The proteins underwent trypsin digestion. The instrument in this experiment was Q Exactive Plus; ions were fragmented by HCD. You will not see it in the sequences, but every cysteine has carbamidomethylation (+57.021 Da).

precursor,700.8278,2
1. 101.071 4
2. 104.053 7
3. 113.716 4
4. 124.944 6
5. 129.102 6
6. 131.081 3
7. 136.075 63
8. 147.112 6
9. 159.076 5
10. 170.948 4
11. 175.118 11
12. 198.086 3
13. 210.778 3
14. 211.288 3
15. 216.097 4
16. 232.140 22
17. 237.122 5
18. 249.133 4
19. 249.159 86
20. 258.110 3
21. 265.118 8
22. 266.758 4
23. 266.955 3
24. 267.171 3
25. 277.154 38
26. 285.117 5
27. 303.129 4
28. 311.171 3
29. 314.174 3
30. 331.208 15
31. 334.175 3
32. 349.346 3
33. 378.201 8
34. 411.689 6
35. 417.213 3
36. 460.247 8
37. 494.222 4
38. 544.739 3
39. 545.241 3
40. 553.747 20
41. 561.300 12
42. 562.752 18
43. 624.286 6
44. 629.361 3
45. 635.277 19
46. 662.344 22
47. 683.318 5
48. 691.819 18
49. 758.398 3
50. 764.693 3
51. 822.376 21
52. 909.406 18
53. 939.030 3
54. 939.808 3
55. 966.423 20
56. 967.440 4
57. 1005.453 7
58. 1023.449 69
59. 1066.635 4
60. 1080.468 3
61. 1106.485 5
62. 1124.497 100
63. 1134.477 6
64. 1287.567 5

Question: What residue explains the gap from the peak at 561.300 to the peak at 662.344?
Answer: Gap of 101.044 observed, consistent with residue mass 101.048 for threonine (T).

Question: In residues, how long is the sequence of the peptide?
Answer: Residues: 13.

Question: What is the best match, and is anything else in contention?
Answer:
1. LYTGGSCTTEVGR (0.99)

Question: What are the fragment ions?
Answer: 1124.497 (y11), 249.159 (a2), 1023.449 (y10), 136.075 (Imm-Y), 277.154 (b2), 232.140 (y2), 662.344 (y6), 822.376 (y7), 553.747 (y11-18(2+)), 966.423 (y9), 635.277 (y12-18(2+)), 562.752 (y11(2+)), 909.406 (y8), 691.819 (parent-18(2+)), 331.208 (y3), 561.300 (y5), 175.118 (y1), 460.247 (y4), 378.201 (b3), 265.118 (internal-YT), 411.689 (y7(2+)), 159.076 (internal-TG), 1106.485 (y11-18), 237.122 (internal-YT-28), 1287.567 (y12), 303.129 (internal-TGGS), 216.097 (internal-TGG), 131.081 (internal-TG-28), 417.213 (b4-18), 198.086 (internal-TGG-18)

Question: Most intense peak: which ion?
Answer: For m/z 1124.497, the assignment is y11: the last 11 residues (TGGSCTTEVGR), charge 1+.

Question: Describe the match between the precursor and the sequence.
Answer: The mass error is +0.6 ppm, as the calculated m/z is 700.8274.

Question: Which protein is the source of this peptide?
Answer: Uncharacterized protein (MARPO_1222s0001, A0A2R6VY40), residues 80 to 92.